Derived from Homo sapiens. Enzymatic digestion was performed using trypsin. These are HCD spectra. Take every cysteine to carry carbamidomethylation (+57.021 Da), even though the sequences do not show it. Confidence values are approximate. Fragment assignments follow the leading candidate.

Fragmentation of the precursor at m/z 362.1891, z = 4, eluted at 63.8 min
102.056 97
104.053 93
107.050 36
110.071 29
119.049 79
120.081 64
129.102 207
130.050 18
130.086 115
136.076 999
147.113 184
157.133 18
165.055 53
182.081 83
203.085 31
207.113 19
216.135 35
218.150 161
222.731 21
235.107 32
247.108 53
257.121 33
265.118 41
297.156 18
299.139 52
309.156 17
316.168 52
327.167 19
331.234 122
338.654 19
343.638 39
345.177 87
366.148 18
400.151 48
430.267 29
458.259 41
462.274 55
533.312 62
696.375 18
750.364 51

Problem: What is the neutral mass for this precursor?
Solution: 1444.727 Da, which is the difference m/z − 1.00728 multiplied by 4.

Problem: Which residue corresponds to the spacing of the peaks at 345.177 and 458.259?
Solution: Subtraction gives 113.082, which matches the residue mass of leucine or isoleucine (L/I) (113.084).

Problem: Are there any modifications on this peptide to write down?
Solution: The answer is no.

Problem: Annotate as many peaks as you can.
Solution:
mz,ion
147.113,y1 +K
218.150,y2 +A
331.234,y3 +L
462.274,y4 +M
533.312,y5 +A
696.375,y6 +Y
216.135,b2 +KS
345.177,b3 +E
458.259,b4 +I
750.364,b6 +EY
129.102,y1-H2O
130.086,y1-NH3
327.167,b3-H2O
430.267,a4
203.085,int. AM
207.113,int. YA-CO
235.107,int. YA
316.168,int. AML
366.148,int. YAM
102.056,imm E
104.053,imm M
136.076,imm Y

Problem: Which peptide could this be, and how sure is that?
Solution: KSEIEYYAMLAK
Estimated confidence: 99%
Not ruled out: none

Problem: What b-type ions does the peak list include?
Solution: b2, b3, b4 and b6.

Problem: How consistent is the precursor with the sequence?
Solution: Since the calculated m/z is 362.1891, the error works out to +0.1 ppm.

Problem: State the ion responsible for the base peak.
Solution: The ion imm Y accounts for m/z 136.076: the immonium ion of tyrosine.